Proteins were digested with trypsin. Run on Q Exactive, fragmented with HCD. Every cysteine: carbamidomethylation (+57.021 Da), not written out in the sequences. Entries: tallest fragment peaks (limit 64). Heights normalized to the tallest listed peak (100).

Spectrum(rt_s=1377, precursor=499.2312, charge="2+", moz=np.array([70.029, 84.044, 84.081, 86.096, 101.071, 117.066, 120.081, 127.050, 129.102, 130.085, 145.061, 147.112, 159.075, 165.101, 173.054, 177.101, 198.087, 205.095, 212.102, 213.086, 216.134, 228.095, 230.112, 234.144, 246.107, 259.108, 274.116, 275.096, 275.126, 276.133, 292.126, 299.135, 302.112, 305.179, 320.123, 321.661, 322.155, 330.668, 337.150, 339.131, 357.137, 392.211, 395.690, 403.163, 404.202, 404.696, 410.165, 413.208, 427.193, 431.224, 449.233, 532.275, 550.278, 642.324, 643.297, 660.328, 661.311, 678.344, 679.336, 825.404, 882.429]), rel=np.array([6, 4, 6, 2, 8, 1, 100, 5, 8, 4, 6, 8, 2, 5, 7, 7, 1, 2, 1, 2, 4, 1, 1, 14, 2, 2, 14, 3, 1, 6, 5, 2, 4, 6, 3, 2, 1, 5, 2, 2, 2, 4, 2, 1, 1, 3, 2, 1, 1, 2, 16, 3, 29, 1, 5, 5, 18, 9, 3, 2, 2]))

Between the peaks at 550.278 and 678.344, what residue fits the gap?
The match is glutamine (Q): gap 128.066, residue mass 128.059.

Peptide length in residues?
10 amino acid residues.

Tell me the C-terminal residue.
K (lysine).

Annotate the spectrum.
y1 +K 147.112, y2 +S 234.144, y3 +A 305.179, y4 +S 392.211, y5 +G 449.233, y6 +T 550.278, y7 +Q 678.344, y8 +F 825.404, y8^2+ 413.208, y9 +G 882.429, b2 +N[Deamidated]G 173.054, b3 +F 320.123, y1-H2O 129.102, y1-NH3 130.085, y2-H2O 216.134, y5-H2O 431.224, y6-H2O 532.275, y7-H2O 660.328, y7-NH3 661.311, y7-H2O^2+ 330.668, y8-H2O^2+ 404.202, y8-NH3^2+ 404.696, b3-H2O 302.112, a2 145.061, a3 292.126, internal TG 159.075, internal GF-CO 177.101, internal GF 205.095, internal QT-H2O 212.102, internal TGS-H2O 228.095, internal QT 230.112, internal TGS 246.107, internal FQ 276.133, Q-NH3 immonium 84.044, K-NH3 immonium 84.081, Q immonium 101.071, F immonium 120.081

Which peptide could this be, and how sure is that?
N[Deamidated]GFQTGSASK
Estimated confidence: very high, 99%
Alternatives: none in contention

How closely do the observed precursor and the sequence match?
The calculated value is m/z 499.2329, and the resulting error is -3.4 ppm.

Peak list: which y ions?
y1, y2, y3, y4, y5, y6, y7, y8 and y9.